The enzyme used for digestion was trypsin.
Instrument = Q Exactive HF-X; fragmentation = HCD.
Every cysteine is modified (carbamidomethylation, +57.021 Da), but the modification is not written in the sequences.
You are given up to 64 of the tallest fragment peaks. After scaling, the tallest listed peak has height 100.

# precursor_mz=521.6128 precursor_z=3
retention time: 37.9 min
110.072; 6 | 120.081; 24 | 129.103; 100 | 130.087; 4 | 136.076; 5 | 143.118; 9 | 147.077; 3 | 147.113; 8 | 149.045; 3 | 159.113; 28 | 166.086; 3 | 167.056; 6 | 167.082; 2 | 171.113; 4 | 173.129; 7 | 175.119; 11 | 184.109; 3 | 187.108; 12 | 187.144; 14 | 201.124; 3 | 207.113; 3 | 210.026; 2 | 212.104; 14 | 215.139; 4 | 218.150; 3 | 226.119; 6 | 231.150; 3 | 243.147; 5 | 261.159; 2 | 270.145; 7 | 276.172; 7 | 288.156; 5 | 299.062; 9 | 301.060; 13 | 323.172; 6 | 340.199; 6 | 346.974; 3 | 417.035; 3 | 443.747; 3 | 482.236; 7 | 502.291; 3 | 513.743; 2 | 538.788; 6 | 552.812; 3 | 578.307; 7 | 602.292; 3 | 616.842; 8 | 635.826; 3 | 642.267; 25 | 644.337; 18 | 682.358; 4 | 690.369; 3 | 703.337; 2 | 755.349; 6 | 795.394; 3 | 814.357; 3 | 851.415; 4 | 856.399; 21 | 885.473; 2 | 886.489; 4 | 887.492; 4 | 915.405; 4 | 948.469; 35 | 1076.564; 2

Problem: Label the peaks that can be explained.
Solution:
* 175.119 = y1 +R
* 578.307 = y5
* 851.415 = y7 +SW
* 948.469 = y8 +P
* 1076.564 = y9 +K
* 538.788 = y9(2+)
* 644.337 = y11(2+) +PN
* 276.172 = b2 +FK
* 635.826 = y11-NH3(2+)
* 340.199 = int KPN
* 120.081 = imm F

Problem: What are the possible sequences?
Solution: FKPNKPSWGQAFR [99%]
Probably mixed in: SVTICGYSR [z=2] - b2 187.108, b3 288.156, y4 482.236, y5 642.267, y6 755.349, y7 856.399